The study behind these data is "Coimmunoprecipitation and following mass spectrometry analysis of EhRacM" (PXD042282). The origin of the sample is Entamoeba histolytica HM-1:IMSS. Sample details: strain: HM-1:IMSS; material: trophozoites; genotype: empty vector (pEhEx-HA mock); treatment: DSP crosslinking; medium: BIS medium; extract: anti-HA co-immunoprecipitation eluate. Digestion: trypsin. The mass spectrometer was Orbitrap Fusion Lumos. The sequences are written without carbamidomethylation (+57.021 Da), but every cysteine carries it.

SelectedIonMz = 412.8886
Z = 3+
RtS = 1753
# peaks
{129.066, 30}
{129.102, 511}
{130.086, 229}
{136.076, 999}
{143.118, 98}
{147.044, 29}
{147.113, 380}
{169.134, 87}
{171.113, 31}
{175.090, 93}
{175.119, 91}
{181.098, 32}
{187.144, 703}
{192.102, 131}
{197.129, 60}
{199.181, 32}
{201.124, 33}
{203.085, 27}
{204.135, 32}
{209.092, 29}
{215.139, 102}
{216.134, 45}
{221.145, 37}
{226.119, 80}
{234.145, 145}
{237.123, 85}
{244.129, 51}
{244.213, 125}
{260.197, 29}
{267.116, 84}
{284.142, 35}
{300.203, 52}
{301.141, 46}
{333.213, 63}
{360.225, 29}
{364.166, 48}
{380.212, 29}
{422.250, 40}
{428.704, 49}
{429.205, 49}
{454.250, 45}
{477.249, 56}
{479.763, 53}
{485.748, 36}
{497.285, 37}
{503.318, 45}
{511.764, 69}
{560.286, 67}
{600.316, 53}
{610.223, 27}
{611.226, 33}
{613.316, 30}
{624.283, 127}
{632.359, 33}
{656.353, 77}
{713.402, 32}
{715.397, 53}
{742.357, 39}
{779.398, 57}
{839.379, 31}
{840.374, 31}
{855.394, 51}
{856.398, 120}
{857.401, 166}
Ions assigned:
* 147.11 = y1 +K
* 234.15 = y2 +S
* 333.21 = y3 +V
* 503.32 = y5 +GI
* 632.36 = y6 +E
* 779.40 = y7 +M(+15.99)
* 454.25 = y8^2 +K
* 511.76 = y9^2 +D
* 215.14 = b2 +TL
* 129.10 = y1-H2O
* 130.09 = y1-NH3
* 216.13 = y2-H2O
* 715.40 = y7-CH4SO
* 422.25 = y8-CH4SO^2
* 479.76 = y9-CH4SO^2
* 197.13 = b2-H2O
* 187.14 = a2
ID: TLDKM(+15.99)EGIVSK
Certainty: 99%
Mods: oxidation on M5
Chemical formula: C52H93N13O19S
Calculated mass: 1235.6431 Da
Mass error: +0.7 ppm
Bonds covered: 8 of 10
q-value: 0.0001
Organism: Entamoeba histolytica
Order not fixed by the main ion series: T1-L2, G7-I8